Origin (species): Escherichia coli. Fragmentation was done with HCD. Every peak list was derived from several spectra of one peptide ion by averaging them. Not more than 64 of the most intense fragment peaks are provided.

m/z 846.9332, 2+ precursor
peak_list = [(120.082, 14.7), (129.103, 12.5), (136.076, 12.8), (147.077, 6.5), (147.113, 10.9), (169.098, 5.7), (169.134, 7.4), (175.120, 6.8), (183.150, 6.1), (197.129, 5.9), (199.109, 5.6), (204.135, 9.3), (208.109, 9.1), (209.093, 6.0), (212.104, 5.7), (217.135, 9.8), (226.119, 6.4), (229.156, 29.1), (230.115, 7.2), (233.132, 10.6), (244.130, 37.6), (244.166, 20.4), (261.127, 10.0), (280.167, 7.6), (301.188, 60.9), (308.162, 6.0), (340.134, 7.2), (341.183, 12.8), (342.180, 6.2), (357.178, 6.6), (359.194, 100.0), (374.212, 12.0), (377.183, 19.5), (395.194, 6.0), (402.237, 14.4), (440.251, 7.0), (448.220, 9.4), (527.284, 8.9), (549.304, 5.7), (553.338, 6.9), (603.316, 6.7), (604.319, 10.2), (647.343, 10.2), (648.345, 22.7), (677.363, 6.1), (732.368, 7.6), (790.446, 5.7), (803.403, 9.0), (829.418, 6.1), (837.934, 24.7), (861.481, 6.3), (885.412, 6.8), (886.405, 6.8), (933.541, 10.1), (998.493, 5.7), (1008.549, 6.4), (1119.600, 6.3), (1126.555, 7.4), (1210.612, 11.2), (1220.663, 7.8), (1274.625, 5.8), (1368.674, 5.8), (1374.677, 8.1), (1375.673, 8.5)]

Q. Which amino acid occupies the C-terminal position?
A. Residue: lysine (K).

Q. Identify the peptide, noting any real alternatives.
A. QPVSASDFALQFTPGK [firm, 99%]

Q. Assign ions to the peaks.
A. 120.082 -> F immonium, 129.103 -> y1-H2O, 147.113 -> y1, 204.135 -> y2, 208.109 -> b2-H2O, 209.093 -> b2-NH3, 226.119 -> b2, 301.188 -> y3, 308.162 -> b3-NH3, 377.183 -> int QFT, 395.194 -> b4-NH3, 402.237 -> y4, 549.304 -> y5, 677.363 -> y6, 790.446 -> y7, 837.934 -> p-H2O 2+, 861.481 -> y8, 885.412 -> b9-H2O, 886.405 -> b9-NH3, 998.493 -> b10-H2O, 1008.549 -> y9, 1126.555 -> b11-H2O, 1210.612 -> y11, 1274.625 -> b12-NH3, 1368.674 -> y13, 1374.677 -> b13-H2O, 1375.673 -> b13-NH3

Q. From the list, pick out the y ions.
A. y1, y2, y3, y4, y5, y6, y7, y8, y9, y11 and y13.

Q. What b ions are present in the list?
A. b2.